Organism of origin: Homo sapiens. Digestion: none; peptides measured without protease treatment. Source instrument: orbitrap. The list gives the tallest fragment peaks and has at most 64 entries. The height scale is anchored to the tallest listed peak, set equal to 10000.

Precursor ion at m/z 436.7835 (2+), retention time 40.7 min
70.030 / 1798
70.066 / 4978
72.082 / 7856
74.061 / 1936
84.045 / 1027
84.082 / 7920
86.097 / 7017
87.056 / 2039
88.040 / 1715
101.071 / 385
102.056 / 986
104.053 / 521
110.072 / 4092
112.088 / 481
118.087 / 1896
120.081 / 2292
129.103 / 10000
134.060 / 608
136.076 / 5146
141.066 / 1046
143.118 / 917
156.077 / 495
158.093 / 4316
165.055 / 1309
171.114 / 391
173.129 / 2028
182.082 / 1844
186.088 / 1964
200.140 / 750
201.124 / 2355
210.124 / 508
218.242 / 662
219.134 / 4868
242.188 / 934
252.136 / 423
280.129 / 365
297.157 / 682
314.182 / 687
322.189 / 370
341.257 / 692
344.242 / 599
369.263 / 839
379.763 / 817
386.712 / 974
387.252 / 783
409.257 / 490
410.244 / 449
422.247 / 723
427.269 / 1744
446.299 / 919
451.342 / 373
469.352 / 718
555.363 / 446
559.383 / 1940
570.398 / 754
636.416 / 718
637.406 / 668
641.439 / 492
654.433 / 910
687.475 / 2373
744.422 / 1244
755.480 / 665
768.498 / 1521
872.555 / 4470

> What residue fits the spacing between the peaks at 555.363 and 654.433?
gap=99.070; residue=valine (V); residue mass=99.068

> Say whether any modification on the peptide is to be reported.
No, nothing to report.

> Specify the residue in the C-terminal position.
The residue is valine (V).

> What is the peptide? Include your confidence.
NAKLKVTV
Confidence in the match: 0.99
Lower-ranked matches: n/a

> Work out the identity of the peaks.
72.082 Imm-V, 74.061 Imm-T, 84.082 Imm-K-NH3, 86.097 Imm-L/I, 87.056 a1, 118.087 y1, 158.093 a2, 186.088 b2, 200.140 AK internal, 201.124 y2-H2O, 219.134 y2, 242.188 KL internal, 297.157 b3-NH3, 314.182 b3, 341.257 LKV internal, 344.242 y6(2+), 379.763 y7(2+), 409.257 b4-H2O, 410.244 b4-NH3, 427.269 b4, 446.299 y4, 469.352 KLKV internal, 555.363 b5, 559.383 y5, 636.416 b6-H2O, 637.406 b6-NH3, 654.433 b6, 687.475 y6, 755.480 b7, 872.555 p

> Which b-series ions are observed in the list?
b2, b3, b4, b5, b6 and b7.